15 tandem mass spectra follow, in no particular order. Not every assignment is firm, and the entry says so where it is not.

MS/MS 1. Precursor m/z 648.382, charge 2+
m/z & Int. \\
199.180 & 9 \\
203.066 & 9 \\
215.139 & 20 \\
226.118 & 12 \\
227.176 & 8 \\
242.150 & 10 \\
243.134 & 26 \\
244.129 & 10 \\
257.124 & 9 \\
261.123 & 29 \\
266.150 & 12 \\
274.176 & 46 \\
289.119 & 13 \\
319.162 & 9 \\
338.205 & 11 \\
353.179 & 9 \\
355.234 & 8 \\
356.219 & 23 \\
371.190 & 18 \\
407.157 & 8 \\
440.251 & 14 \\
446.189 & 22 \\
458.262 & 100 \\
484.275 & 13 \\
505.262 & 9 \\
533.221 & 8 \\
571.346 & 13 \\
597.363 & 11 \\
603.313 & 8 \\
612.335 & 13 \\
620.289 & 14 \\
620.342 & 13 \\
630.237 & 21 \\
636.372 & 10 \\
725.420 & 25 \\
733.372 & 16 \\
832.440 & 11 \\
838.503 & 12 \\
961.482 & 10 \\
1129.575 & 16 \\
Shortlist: {"EILIQGALPSVK(fo)": "toss-up, 40%"}
What each peak is: 458.262 y_4, 274.176 y_2, 243.134 b_2, 725.420 b_7, 356.219 b_3, 215.139 a_2, 440.251 y_4-H2O, 571.346 y_5, 838.503 b_8, 338.205 b_3-H2O, 597.363 b_5, 636.372 b_6-H2O, 242.150 int(IQ), 199.180 int(IL-CO), 257.124 int(QGA), 355.234 int(LIQ), 227.176 int(IL)

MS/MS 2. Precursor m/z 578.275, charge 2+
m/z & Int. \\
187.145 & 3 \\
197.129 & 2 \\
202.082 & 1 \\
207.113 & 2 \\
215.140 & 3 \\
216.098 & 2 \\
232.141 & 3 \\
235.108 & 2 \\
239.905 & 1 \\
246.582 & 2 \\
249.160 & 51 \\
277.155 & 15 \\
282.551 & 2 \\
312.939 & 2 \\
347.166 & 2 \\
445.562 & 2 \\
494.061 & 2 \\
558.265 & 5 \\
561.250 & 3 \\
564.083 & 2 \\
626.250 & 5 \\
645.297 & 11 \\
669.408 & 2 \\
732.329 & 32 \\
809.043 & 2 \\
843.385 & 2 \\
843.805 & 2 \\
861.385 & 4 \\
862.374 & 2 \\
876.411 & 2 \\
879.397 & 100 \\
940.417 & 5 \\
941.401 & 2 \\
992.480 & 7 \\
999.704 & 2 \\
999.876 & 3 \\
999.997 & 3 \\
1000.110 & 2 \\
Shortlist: {"YIFSSQN(-nh3)GTR": "long shot, 35%", "YIFSSQ(-nh3)NGTR": "long shot, 30%"}
What each peak is for the first candidate: 879.397 y_8, 249.160 a_2, 732.329 y_7, 277.155 b_2, 645.297 y_6, 992.480 y_9, 558.265 y_5, 861.385 y_8-H2O, 235.108 int(FS), 207.113 int(FS-CO), 862.374 b_8-H2O, 216.098 int(SQ)

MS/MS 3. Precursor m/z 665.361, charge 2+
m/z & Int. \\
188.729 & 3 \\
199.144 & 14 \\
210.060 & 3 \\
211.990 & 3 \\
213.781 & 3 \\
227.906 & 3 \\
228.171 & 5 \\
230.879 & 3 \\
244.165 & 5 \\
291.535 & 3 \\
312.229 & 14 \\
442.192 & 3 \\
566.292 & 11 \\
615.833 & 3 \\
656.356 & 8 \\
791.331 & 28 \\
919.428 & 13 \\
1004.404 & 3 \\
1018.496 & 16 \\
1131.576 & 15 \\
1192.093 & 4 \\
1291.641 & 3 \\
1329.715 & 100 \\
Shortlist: {"VVIVKPHDEGSK and a sodium ion in place of a proton (+21.982 Da), position not fixed by the fragments": "very likely, 90%"}
What each peak is: 1329.715 parent, 791.331 y_7, 1018.496 y_9, 1131.576 y_10, 312.229 b_3, 199.144 b_2, 919.428 y_8, 566.292 y_10(2+), 656.356 parent-H2O(2+), 228.171 int(VK), 615.833 y_11(2+), 442.192 y_4

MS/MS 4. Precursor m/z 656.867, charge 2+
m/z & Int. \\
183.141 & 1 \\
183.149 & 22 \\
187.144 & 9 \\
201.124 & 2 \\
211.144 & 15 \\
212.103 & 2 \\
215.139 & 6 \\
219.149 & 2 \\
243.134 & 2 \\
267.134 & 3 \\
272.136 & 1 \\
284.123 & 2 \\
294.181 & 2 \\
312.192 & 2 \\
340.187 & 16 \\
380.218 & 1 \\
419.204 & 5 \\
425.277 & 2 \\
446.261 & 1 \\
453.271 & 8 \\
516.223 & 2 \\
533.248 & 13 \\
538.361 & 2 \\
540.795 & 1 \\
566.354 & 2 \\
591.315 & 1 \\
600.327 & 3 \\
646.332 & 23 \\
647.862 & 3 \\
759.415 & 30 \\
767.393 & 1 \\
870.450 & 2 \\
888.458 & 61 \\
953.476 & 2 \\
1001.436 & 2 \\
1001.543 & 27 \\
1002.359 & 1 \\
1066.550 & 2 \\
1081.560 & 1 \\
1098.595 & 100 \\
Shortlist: {"LTPLELLNFD(-h2o)R": "very likely, 85%"}
Monoisotopic mass: 1311.7187 Da
Bonds covered: 9 of 10
Taxon: Saccharomyces cerevisiae
What each peak is: 1098.595 y_9, 888.458 y_7, 759.415 y_6, 1001.543 y_8, 646.332 y_5, 183.149 int(PL-CO), 340.187 int(PLE), 211.144 int(PL), 533.248 y_4, 187.144 a_2, 453.271 int(PLEL), 215.139 b_2, 419.204 y_3, 600.327 y_10(2+), 647.862 parent-H2O(2+), 294.181 b_3-H2O, 243.134 int(LE), 870.450 y_7-H2O, 425.277 b_4, 566.354 int(PLELL), 516.223 y_4-NH3, 312.192 b_3, 540.795 y_9-H2O(2+), 272.136 y_2, 591.315 y_10-H2O(2+), 1081.560 y_9-NH3

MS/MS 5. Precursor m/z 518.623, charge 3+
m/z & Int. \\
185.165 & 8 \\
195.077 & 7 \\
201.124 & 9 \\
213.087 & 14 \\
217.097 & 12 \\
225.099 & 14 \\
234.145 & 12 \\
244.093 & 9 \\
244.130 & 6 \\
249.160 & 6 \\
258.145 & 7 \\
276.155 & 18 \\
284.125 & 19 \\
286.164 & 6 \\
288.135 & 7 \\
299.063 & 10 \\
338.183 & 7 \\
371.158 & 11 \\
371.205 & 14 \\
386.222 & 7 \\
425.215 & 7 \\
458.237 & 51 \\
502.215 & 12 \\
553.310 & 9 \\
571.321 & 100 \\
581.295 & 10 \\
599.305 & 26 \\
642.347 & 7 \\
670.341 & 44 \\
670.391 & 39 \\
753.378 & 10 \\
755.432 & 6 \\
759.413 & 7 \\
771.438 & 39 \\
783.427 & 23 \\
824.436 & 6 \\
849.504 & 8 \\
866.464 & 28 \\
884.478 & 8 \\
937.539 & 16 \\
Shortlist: {"(fo)-DLDKVALTVLSHSK": "likely, 75%"}
What each peak is: 571.321 y_5, 458.237 y_4, 670.341 b_6, 670.391 y_6, 771.438 y_7, 866.464 b_8-H2O, 599.305 b_5, 783.427 b_7, 225.099 int(SH), 371.205 y_3, 234.145 y_2, 581.295 b_5-H2O, 553.310 y_5-H2O, 201.124 int(TV), 884.478 b_8, 642.347 a_6, 338.183 int(LSH), 386.222 y_7(2+), 425.215 int(LSHS), 755.432 a_7, 286.164 y_5(2+), 244.130 int(DK)

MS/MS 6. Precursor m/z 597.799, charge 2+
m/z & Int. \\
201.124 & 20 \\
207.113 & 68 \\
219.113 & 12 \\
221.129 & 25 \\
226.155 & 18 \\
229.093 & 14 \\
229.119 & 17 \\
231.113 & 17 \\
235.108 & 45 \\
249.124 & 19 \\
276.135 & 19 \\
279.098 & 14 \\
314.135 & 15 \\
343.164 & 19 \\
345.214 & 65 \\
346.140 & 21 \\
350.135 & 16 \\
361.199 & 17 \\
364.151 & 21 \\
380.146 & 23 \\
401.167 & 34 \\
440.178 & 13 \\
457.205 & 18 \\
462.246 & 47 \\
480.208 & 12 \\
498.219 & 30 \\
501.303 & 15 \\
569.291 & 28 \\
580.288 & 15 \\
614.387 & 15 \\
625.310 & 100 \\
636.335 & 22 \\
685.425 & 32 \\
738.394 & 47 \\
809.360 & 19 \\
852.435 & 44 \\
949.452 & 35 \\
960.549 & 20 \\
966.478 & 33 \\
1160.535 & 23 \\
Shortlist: {"(fo)-SINNLYTWR": "likely, 80%", "S(fo)INNLYTWR": "long shot, 5%"}
Taxon: Saccharomyces cerevisiae
What each peak is for the first candidate: 625.310 y_4, 738.394 y_5, 462.246 y_3, 852.435 y_6, 949.452 y_7-NH3, 966.478 y_7, 201.124 a_2, 343.164 b_3, 457.205 b_4, 361.199 y_2, 229.119 b_2, 440.178 b_4-NH3

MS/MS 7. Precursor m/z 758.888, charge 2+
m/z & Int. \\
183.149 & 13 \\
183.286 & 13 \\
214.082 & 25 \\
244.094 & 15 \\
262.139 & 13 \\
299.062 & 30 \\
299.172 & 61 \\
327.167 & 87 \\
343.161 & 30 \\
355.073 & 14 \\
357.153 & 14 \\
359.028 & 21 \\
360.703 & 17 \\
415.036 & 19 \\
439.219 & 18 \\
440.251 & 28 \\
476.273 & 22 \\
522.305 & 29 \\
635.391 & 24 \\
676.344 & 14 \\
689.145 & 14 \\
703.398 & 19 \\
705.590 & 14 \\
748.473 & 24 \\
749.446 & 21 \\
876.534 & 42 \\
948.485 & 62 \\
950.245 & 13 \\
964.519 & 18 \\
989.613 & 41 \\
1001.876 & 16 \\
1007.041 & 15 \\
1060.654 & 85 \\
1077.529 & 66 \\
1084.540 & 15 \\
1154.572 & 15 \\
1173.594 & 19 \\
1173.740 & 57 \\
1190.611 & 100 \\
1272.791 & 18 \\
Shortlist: {"(fo)-ANILENMVQTLDK": "very likely, 85%"}
Monoisotopic mass: 1515.7603 Da
Bonds covered: 7 of 12
Taxon: Saccharomyces cerevisiae
What each peak is: 1190.611 y_10, 327.167 b_3, 1077.529 y_9, 948.485 y_8, 299.172 a_3, 440.251 b_4, 214.082 b_2, 476.273 y_4, 1173.594 y_10-NH3, 703.398 y_6, 244.094 int(EN), 262.139 y_2

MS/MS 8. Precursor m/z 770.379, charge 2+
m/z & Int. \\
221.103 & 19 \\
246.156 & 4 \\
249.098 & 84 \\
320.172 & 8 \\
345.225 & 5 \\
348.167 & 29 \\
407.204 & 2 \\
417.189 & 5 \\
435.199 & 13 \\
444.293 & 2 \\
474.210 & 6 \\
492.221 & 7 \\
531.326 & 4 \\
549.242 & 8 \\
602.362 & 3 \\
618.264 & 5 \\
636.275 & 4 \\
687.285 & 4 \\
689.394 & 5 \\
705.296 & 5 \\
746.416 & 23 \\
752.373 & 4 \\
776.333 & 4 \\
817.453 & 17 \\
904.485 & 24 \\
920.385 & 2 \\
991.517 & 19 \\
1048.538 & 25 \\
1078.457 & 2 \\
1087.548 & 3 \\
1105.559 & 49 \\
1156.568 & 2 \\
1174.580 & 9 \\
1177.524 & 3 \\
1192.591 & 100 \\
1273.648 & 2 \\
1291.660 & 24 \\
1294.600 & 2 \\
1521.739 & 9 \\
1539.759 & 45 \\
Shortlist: {"(pyro)-EHVSGGSSAGSASVVAR": "likely, 75%"}
What each peak is: 1192.591 y_14, 249.098 b_2, 1105.559 y_13, 1539.759 parent, 348.167 b_3, 1048.538 y_12, 904.485 y_10, 1291.660 y_15, 746.416 y_8, 221.103 a_2, 991.517 y_11, 817.453 y_9, 435.199 b_4, 1174.580 y_14-H2O, 320.172 a_3, 549.242 b_6, 492.221 b_5, 474.210 b_5-H2O, 345.225 y_3, 618.264 b_7-H2O, 417.189 b_4-H2O, 689.394 y_7, 705.296 b_8-H2O, 246.156 y_2, 531.326 y_5, 776.333 b_9-H2O, 636.275 b_7, 602.362 y_6, 1087.548 y_13-H2O, 1177.524 b_14-H2O, 444.293 y_4, 407.204 a_4, 1078.457 b_13-H2O, 920.385 b_11-H2O, 1273.648 y_15-H2O, 1294.600 b_15

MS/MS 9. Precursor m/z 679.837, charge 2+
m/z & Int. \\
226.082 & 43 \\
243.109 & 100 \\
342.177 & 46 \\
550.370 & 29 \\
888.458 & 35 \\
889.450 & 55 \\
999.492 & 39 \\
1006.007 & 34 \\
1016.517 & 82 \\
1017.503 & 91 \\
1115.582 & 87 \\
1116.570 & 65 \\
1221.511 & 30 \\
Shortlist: {"NQVQ(deam)TENVAQAR": "toss-up, 50%", "NQVQTEN(deam)VAQAR": "long shot, 25%", "NQVQTENVAQ(deam)AR": "long shot, 10%"}
Taxon: Saccharomyces cerevisiae
What each peak is for the first candidate: 243.109 b_2, 1017.503 y_9, 1116.570 y_10, 342.177 b_3, 226.082 b_2-NH3, 999.492 y_9-H2O, 888.458 y_8

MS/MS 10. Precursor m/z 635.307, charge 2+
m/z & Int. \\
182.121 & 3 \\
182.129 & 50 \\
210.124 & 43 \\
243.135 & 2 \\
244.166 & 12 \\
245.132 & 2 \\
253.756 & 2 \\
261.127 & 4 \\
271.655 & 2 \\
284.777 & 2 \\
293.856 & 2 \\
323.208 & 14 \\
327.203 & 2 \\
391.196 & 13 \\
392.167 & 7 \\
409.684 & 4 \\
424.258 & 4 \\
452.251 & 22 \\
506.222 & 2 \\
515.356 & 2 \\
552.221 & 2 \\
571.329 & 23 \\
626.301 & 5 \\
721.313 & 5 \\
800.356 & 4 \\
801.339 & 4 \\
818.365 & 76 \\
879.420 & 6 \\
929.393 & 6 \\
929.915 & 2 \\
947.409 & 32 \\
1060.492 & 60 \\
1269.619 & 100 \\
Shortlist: no reliable match

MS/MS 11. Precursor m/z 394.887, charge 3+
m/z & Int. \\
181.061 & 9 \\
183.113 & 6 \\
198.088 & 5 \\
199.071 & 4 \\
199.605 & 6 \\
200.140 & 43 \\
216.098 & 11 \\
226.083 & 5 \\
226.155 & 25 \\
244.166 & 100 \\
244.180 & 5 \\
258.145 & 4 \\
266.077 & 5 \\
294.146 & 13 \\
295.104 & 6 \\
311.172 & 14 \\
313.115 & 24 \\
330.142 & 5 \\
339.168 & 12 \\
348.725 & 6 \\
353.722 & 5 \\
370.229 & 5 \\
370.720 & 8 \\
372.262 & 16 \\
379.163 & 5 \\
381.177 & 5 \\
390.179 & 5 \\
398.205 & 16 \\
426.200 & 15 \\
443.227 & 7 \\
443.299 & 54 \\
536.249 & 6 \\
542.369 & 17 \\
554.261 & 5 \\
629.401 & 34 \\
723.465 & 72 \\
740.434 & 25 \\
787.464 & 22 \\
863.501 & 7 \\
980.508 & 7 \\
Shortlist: {"SQNIQ(-nh3)SVAKPK": "likely, 75%"}
What each peak is: 244.166 y_2, 443.299 y_4, 200.140 int(AK), 629.401 y_6, 226.155 y_2-H2O, 740.434 y_7, 313.115 b_3-NH3, 542.369 y_5, 372.262 y_3, 426.200 b_4-NH3, 339.168 int(NIQ(-nh3)), 216.098 b_2, 370.720 y_7(2+), 443.227 b_4, 536.249 b_5-H2O, 554.261 b_5, 198.088 b_2-H2O, 330.142 b_3, 258.145 int(SVA), 199.071 b_2-NH3

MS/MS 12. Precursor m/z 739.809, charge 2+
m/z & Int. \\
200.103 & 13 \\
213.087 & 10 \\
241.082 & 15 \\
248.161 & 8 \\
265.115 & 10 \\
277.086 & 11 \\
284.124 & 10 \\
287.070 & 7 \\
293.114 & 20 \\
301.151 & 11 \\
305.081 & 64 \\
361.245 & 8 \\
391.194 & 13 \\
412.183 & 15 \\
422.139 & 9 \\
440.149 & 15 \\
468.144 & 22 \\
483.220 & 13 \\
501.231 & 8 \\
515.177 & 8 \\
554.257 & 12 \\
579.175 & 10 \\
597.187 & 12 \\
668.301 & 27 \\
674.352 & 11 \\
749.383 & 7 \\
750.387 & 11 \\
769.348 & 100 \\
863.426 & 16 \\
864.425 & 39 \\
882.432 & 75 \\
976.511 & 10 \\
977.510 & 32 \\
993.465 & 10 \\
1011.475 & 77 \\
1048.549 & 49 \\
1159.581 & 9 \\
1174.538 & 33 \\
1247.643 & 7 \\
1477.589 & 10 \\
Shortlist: {"(fo)-M(ox)EYEITNYSER": "likely, 80%"}
What each peak is: 769.348 y_6, 1011.475 y_8, 882.432 y_7, 305.081 b_2, 864.425 y_7-H2O, 1174.538 y_9, 668.301 y_5, 468.144 b_3, 293.114 int(EY), 241.082 b_2-CH4SO, 440.149 a_3, 391.194 y_3, 597.187 b_4, 554.257 y_4, 277.086 a_2, 579.175 b_4-H2O, 993.465 y_8-H2O, 287.070 b_2-H2O

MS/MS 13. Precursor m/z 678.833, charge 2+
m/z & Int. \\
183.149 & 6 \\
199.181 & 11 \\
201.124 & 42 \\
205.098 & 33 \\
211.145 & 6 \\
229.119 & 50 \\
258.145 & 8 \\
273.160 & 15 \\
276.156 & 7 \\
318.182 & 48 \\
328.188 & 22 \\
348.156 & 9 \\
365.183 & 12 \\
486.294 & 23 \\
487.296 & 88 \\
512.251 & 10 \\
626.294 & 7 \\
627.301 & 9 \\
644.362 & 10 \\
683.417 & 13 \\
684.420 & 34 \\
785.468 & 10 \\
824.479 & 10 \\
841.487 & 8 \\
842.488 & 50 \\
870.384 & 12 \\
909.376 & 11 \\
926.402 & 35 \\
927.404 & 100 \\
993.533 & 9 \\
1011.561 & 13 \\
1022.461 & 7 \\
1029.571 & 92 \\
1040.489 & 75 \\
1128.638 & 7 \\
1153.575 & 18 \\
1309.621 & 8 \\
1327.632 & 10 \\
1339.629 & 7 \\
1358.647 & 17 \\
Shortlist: {"GFLLGNENFW(diox)K": "very likely, 85%"}
Monoisotopic mass: 1355.6510 Da
Bonds covered: 6 of 10
Taxon: Saccharomyces cerevisiae
What each peak is: 318.182 b_3, 926.402 y_7, 205.098 b_2, 365.183 y_2, 909.376 y_7-NH3, 512.251 y_3, 348.156 y_2-NH3, 1022.461 y_8-NH3, 626.294 y_4

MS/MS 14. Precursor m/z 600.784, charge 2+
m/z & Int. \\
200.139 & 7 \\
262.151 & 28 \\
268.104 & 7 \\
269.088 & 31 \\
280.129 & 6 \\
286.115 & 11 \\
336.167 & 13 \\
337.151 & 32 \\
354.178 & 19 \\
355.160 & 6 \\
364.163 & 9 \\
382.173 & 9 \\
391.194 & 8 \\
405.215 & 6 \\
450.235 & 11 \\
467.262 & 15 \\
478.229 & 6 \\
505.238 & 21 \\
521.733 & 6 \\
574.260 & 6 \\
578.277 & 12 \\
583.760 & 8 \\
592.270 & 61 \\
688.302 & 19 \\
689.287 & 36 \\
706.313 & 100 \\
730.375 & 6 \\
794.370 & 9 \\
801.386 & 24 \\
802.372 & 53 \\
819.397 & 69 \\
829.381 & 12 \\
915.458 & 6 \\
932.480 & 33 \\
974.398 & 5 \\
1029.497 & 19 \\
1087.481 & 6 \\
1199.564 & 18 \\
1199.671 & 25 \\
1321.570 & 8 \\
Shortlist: {"GNN(-nh3)ILNSNESR": "toss-up, 60%", "GN(-nh3)NILNSNESR": "long shot, 10%"}
What each peak is for the first candidate: 706.313 y_6, 819.397 y_7, 592.270 y_5, 802.372 y_7-NH3, 689.287 y_6-NH3, 932.480 y_8, 269.088 b_3, 262.151 y_2, 801.386 y_7-H2O, 505.238 y_4, 354.178 a_4, 688.302 y_6-H2O, 1029.497 y_9, 364.163 b_4-H2O, 382.173 b_4, 391.194 y_3, 574.260 y_5-H2O, 915.458 y_8-NH3, 478.229 b_5-NH3

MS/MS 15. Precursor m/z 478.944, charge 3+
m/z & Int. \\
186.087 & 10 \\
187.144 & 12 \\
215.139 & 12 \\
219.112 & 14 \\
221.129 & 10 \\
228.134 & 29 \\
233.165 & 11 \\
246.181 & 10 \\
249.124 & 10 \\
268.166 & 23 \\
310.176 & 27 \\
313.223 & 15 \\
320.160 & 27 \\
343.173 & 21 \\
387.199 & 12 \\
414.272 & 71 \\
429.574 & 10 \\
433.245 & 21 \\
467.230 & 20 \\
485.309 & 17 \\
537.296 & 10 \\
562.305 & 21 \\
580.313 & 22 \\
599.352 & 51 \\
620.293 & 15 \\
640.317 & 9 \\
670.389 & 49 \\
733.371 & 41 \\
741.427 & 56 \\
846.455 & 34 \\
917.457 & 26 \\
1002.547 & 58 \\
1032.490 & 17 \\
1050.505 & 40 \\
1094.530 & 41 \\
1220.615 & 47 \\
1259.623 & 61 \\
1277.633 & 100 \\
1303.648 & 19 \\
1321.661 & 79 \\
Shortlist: {"ITFAFIAANAPAVK with an M+1 precursor": "near certain, 99%"}
Monoisotopic mass: 1432.8078 Da
Bonds covered: 9 of 13
Taxon: Saccharomyces cerevisiae
What each peak is: 414.272 y_4, 1002.547 b_10-H2O, 741.427 y_8, 599.352 y_6, 670.389 y_7, 320.160 int(TFA), 268.166 int(PAV), 580.313 b_5, 562.305 b_5-H2O, 433.245 b_4, 467.230 int(TFAF), 485.309 y_5, 187.144 a_2, 215.139 b_2, 246.181 y_2

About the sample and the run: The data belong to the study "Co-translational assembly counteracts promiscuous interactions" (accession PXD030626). The specimen is from Saccharomyces cerevisiae. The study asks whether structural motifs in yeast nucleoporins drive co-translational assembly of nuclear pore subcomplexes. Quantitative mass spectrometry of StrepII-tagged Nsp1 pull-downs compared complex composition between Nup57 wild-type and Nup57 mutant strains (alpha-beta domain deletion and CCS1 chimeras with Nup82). Digestion of the proteins employed trypsin. The mass spectrometer was Orbitrap Fusion Lumos. Note that fragments of known charge are reported as if singly charged.